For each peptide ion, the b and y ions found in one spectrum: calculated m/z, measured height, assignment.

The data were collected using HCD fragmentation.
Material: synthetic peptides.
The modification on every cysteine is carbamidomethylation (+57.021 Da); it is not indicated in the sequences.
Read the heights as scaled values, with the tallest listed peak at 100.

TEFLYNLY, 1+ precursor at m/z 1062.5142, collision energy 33
1) mass=182.081;height=2 y1
2) mass=231.098;height=66 b2
3) mass=295.165;height=13 y2
4) mass=378.166;height=100 b3
5) mass=491.250;height=22 b4
6) mass=654.313;height=7 b5
7) mass=881.440;height=10 b7

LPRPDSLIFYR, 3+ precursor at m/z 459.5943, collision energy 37
1) mass=175.119;height=45 y1
2) mass=243.129;height=1 y3 2+
3) mass=290.166;height=1 b5 2+
4) mass=333.682;height=2 b6 2+
5) mass=338.182;height=28 y2
6) mass=367.245;height=6 b3
7) mass=485.251;height=100 y3
8) mass=579.325;height=44 b5
9) mass=583.819;height=4 y9 2+
10) mass=598.335;height=60 y4
11) mass=632.346;height=49 y10 2+
12) mass=666.357;height=55 b6
13) mass=711.419;height=3 y5
14) mass=779.441;height=31 b7
15) mass=798.451;height=14 y6
16) mass=892.525;height=1 b8
17) mass=913.478;height=2 y7
18) mass=1010.531;height=18 y8

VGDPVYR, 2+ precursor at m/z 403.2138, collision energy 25
1) mass=157.097;height=17 b2
2) mass=175.119;height=3 y1
3) mass=267.655;height=34 y4 2+
4) mass=272.124;height=23 b3
5) mass=325.169;height=8 y5 2+
6) mass=338.182;height=6 y2
7) mass=437.251;height=7 y3
8) mass=534.303;height=100 y4
9) mass=649.330;height=23 y5
10) mass=706.352;height=61 y6

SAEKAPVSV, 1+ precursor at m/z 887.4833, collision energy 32
1) mass=159.076;height=10 b2
2) mass=205.118;height=4 y2
3) mass=288.119;height=14 b3
4) mass=304.187;height=1 y3
5) mass=401.239;height=27 y4
6) mass=416.214;height=22 b4
7) mass=472.277;height=14 y5
8) mass=487.251;height=100 b5
9) mass=584.304;height=4 b6
10) mass=600.372;height=7 y6
11) mass=683.372;height=9 b7
12) mass=729.414;height=2 y7
13) mass=770.404;height=4 b8

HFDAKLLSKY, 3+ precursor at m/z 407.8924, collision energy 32
1) mass=182.081;height=43 y1
2) mass=199.108;height=5 y3 2+
3) mass=285.135;height=78 b2
4) mass=300.150;height=3 b5 2+
5) mass=310.176;height=48 y2
6) mass=312.192;height=3 y5 2+
7) mass=356.692;height=23 b6 2+
8) mass=376.239;height=4 y6 2+
9) mass=397.208;height=52 y3
10) mass=400.162;height=100 b3
11) mass=411.758;height=3 y7 2+
12) mass=471.199;height=57 b4
13) mass=510.292;height=38 y4
14) mass=520.798;height=4 b9 2+
15) mass=542.805;height=3 y9 2+
16) mass=599.294;height=30 b5
17) mass=623.376;height=28 y5
18) mass=712.378;height=7 b6
19) mass=825.462;height=4 b7

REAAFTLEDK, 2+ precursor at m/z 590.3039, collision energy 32
1) mass=147.113;height=67 y1
2) mass=262.140;height=100 y2
3) mass=338.674;height=6 b6 2+
4) mass=391.182;height=22 y3
5) mass=428.225;height=11 b4
6) mass=504.266;height=11 y4
7) mass=575.294;height=28 b5
8) mass=605.314;height=6 y5
9) mass=676.341;height=61 b6
10) mass=789.425;height=56 b7
11) mass=918.468;height=83 b8
12) mass=1033.495;height=67 b9

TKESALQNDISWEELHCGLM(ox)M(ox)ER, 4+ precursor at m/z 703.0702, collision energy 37
1) mass=175.119;height=39 y1
2) mass=230.150;height=55 b2
3) mass=304.162;height=12 y2
4) mass=315.676;height=6 b6 2+
5) mass=359.193;height=30 b3
6) mass=379.706;height=7 b7 2+
7) mass=436.727;height=6 b8 2+
8) mass=446.225;height=20 b4
9) mass=451.197;height=14 y3
10) mass=464.688;height=4 y7 2+
11) mass=494.241;height=20 b9 2+
12) mass=517.262;height=99 b5
13) mass=533.217;height=53 y8 2+
14) mass=589.759;height=16 y9 2+
15) mass=598.232;height=14 y4
16) mass=630.346;height=95 b6
17) mass=654.281;height=14 y10 2+
18) mass=711.316;height=8 y5
19) mass=718.802;height=40 y11 2+
20) mass=758.404;height=39 b7
21) mass=768.338;height=43 y6
22) mass=811.842;height=25 y12 2+
23) mass=816.381;height=2 b14 2+
24) mass=855.358;height=77 y13 2+
25) mass=872.447;height=7 b8
26) mass=911.900;height=10 y14 2+
27) mass=928.369;height=58 y7
28) mass=987.474;height=100 b9
29) mass=1065.427;height=40 y8
30) mass=1100.558;height=4 b10
31) mass=1178.511;height=10 y9
32) mass=1187.590;height=4 b11
33) mass=1290.562;height=4 y21 2+
34) mass=1307.554;height=6 y10
35) mass=1436.597;height=5 y11

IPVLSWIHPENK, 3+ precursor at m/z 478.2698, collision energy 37
1) mass=147.113;height=9 y1
2) mass=211.144;height=10 b2
3) mass=244.129;height=10 y4 2+
4) mass=261.156;height=34 y2
5) mass=310.213;height=13 b3
6) mass=312.659;height=6 y5 2+
7) mass=390.198;height=9 y3
8) mass=462.240;height=7 y7 2+
9) mass=487.251;height=100 y4
10) mass=505.756;height=15 y8 2+
11) mass=562.298;height=9 y9 2+
12) mass=611.833;height=2 y10 2+
13) mass=624.310;height=30 y5
14) mass=696.408;height=3 b6
15) mass=737.394;height=16 y6
16) mass=923.473;height=11 y7
17) mass=1010.505;height=23 y8
18) mass=1123.589;height=8 y9
19) mass=1222.658;height=2 y10

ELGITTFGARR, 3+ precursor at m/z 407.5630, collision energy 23
1) mass=243.134;height=2 b2
2) mass=303.677;height=2 y5 2+
3) mass=354.201;height=10 y6 2+
4) mass=404.725;height=100 y7 2+
5) mass=461.267;height=6 y8 2+
6) mass=489.778;height=69 y9 2+
7) mass=546.320;height=3 y10 2+

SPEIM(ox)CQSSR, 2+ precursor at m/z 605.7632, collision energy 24
1) mass=175.119;height=7 y1
2) mass=185.092;height=32 b2
3) mass=262.151;height=12 y2
4) mass=314.135;height=71 b3
5) mass=349.183;height=28 y3
6) mass=392.657;height=6 y6 2+
7) mass=427.219;height=37 b4
8) mass=449.199;height=7 y7 2+
9) mass=477.242;height=14 y4
10) mass=513.721;height=17 y8 2+
11) mass=562.247;height=97 y9 2+
12) mass=574.254;height=69 b5
13) mass=637.272;height=62 y5
14) mass=734.285;height=4 b6
15) mass=784.308;height=100 y6
16) mass=862.343;height=9 b7
17) mass=897.392;height=55 y7
18) mass=949.375;height=5 b8
19) mass=1026.434;height=35 y8
20) mass=1036.407;height=3 b9

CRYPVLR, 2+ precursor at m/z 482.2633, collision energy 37
1) mass=175.119;height=100 y1
2) mass=242.666;height=5 y4 2+
3) mass=288.203;height=9 y2
4) mass=289.131;height=7 b4 2+
5) mass=317.139;height=24 b2
6) mass=324.197;height=2 y5 2+
7) mass=387.271;height=7 y3
8) mass=402.248;height=3 y6 2+
9) mass=480.202;height=43 b3
10) mass=484.324;height=78 y4
11) mass=647.388;height=64 y5
12) mass=676.324;height=51 b5
13) mass=789.408;height=20 b6

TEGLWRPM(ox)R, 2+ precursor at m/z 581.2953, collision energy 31
1) mass=175.119;height=54 y1
2) mass=231.098;height=48 b2
3) mass=288.119;height=61 b3
4) mass=381.197;height=4 y5 2+
5) mass=401.203;height=18 b4
6) mass=419.207;height=31 y3
7) mass=437.739;height=3 y6 2+
8) mass=466.250;height=100 y7 2+
9) mass=530.771;height=10 y8 2+
10) mass=587.282;height=4 b5
11) mass=743.383;height=28 b6
12) mass=761.388;height=8 y5
13) mass=987.472;height=18 b8

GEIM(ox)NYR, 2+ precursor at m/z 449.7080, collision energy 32
1) mass=175.119;height=20 y1
2) mass=187.071;height=43 b2
3) mass=300.134;height=3 y4 2+
4) mass=300.155;height=6 b3
5) mass=338.182;height=17 y2
6) mass=356.676;height=18 y5 2+
7) mass=452.225;height=71 y3
8) mass=599.261;height=100 y4
9) mass=712.345;height=36 y5

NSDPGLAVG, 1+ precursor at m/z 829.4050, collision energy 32
1) mass=202.082;height=25 b2
2) mass=317.109;height=21 b3
3) mass=471.183;height=14 b5
4) mass=513.303;height=88 y6
5) mass=584.267;height=51 b6
6) mass=655.305;height=100 b7
7) mass=754.373;height=33 b8